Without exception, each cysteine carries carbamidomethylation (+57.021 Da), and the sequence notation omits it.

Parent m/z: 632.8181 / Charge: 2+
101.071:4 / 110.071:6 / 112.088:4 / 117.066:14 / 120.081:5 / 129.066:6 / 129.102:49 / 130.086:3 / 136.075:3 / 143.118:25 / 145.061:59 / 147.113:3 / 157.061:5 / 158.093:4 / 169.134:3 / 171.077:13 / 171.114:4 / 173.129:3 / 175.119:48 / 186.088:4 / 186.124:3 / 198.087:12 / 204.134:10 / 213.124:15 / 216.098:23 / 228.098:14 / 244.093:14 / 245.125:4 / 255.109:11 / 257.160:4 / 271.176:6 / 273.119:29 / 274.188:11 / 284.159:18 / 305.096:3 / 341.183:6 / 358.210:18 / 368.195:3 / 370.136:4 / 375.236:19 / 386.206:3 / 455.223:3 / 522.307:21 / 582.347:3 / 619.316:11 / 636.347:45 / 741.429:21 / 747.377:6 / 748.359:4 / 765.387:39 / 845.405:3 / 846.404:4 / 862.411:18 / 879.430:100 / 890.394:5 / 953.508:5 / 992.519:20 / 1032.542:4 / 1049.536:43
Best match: SGAGINENFTVR (possible); alternatively SGAGLNENFTVR (possible)
The sequence fits with Ile and with Leu.
Neutral mass: 1263.622 Da
Annotated peaks (first sequence): 101.071 = int GA-CO; 112.088 = R-NH3 immonium; 117.066 = a2; 120.081 = F immonium; 129.066 = int GA; 143.118 = int GI-CO; 145.061 = b2; 158.093 = y1-NH3; 171.114 = int GI; 175.119 = y1; 186.088 = int GAG; 198.087 = b3-H2O; 216.098 = b3; 244.093 = int NE; 245.125 = a4; 255.109 = b4-H2O; 257.160 = y2-NH3; 273.119 = b4; 274.188 = y2; 358.210 = y3-NH3; 368.195 = b5-H2O; 375.236 = y3; 386.206 = b5; 522.307 = y4; 619.316 = y5-NH3; 636.347 = y5; 747.377 = y6-H2O; 748.359 = y6-NH3; 765.387 = y6; 862.411 = y7-NH3; 879.430 = y7; 890.394 = b9; 992.519 = y8; 1049.536 = y9

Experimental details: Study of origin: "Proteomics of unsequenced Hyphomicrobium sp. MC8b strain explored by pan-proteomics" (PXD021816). Organism(s): Hyphomicrobium sp. MC8b. Recorded for this sample: strain: MC8b; material: cells; medium: mineral minimal medium; time: exponential phase; genome: PRJEB40967. Proteolysis was carried out with trypsin. Analysis was carried out on Q Exactive HF.